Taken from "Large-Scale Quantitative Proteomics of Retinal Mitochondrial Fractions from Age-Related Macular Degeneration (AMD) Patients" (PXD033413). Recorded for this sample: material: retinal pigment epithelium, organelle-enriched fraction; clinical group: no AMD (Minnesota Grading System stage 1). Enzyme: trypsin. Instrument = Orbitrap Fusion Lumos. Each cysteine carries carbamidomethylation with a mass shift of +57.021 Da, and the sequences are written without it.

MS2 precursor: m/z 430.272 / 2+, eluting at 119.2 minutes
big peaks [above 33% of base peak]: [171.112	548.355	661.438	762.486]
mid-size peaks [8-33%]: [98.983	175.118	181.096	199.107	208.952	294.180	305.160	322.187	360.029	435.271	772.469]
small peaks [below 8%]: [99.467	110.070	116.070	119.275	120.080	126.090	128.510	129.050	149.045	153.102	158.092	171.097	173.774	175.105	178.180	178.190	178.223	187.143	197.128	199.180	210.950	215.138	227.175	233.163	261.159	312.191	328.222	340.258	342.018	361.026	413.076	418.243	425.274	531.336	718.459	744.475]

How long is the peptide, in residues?
Length: 7 residues.

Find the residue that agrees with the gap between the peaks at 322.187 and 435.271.
Observed difference: 113.084. Matching residue: leucine or isoleucine (L/I). Residue mass: 113.084.

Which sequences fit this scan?
PTLLLFR
Reliability: 99%

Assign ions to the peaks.
imm F at 120.080, y1-NH3+ at 158.092, a2+ at 171.112, y1+ at 175.118, b2-H2O+ at 181.096, TL-CO internal at 187.143, TL-H2O internal at 197.128, b2+ at 199.107, LL-CO internal at 199.180, TL internal at 215.138, LL internal at 227.175, LF-CO internal at 233.163, LF internal at 261.159, b3-H2O+ at 294.180, y2-NH3+ at 305.160, b3+ at 312.191, y2+ at 322.187, TLL internal at 328.222, LLL internal at 340.258, y3-NH3+ at 418.243, b4+ at 425.274, y3+ at 435.271, y4+ at 548.355, y5+ at 661.438, y6-H2O+ at 744.475, y6+ at 762.486